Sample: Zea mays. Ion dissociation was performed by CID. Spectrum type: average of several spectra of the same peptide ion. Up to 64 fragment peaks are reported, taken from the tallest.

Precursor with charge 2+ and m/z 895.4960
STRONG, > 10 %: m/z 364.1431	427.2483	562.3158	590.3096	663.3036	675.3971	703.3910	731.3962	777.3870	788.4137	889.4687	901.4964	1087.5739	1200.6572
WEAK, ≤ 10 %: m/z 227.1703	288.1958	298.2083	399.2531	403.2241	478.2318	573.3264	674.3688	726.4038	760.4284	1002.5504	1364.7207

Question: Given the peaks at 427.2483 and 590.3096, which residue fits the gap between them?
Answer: Taking the difference yields 163.0613, in agreement with tyrosine (Y), residue mass 163.0633.

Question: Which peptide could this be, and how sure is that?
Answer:
1) IIAEYIWIGGTGIDLR | 99%

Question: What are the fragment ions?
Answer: 788.41 is y(8), 1087.57 is y(10), 590.31 is b(5), 901.50 is y(9), 703.39 is b(6), 889.47 is b(7), 731.40 is y(7), 562.32 is a(5), 427.25 is b(4), 1200.66 is y(11), 364.14 is internal-AEY, 675.40 is a(6), 1002.55 is b(8), 674.37 is y(6), 573.33 is y(5), 288.20 is y(2), 298.21 is b(3), 403.22 is y(3), 399.25 is a(4), 227.17 is b(2)

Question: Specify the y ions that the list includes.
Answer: y2, y3, y5, y6, y7, y8, y9, y10 and y11.

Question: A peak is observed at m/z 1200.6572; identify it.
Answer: The peak at m/z 1200.6572 belongs to y(11), i.e. the last 11 residues (IWIGGTGIDLR), charge 1+.